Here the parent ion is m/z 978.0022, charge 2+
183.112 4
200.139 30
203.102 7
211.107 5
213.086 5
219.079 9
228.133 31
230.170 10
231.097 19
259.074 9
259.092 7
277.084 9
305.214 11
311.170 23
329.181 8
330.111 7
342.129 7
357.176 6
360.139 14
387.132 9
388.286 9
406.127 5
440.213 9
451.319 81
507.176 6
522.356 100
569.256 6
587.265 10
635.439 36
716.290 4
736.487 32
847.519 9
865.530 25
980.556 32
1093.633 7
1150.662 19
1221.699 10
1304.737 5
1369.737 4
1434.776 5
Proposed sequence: NLTEEM[+15.9949]AGLDETIAK[+304.2071]
Confidence in the match: very strong
Theoretical neutral mass: 1953.9890 Da | Mass error: +0.5 ppm | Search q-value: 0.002 | Measured neutral mass: 1953.990 Da | Stretches of unproven order: N1-L2
Peak annotations: y1 (451.319), y2 (522.356), y3 (635.439), y4 (736.487), y5 (865.530), y6 (980.556), y7 (1093.633), y8 (1150.662), y9 (1221.699), b2 (228.133), b3 (329.181), b5 (587.265), y5-H2O (847.519), y10-CH4SO (1304.737), b2-NH3 (211.107), b3-H2O (311.170), b4-H2O (440.213), b5-H2O (569.256), b6-H2O (716.290), a2 (200.139), internal TE-CO (203.102), internal TE-H2O (213.086), internal M[+15.9949]A (219.079), internal TE (231.097), internal EM[+15.9949]-H2O (259.074), internal EE (259.092), internal EM[+15.9949] (277.084), internal TEE-H2O (342.129), internal AGLD (357.176), internal TEE (360.139), internal EEM[+15.9949] (406.127), internal TEEM[+15.9949] (507.176), whole tag (305.214)

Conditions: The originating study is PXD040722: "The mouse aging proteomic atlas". This one is from Mus musculus. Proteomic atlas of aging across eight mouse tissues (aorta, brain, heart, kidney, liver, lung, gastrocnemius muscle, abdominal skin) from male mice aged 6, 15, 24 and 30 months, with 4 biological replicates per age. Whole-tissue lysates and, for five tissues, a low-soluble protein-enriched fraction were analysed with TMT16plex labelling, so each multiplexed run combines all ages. The sample: strain: C57BL/6J; genotype: wild type; mixed in run: ages 6, 15, 24 and 30 months. Digestion was done with trypsin. The instrument was Orbitrap Fusion Lumos.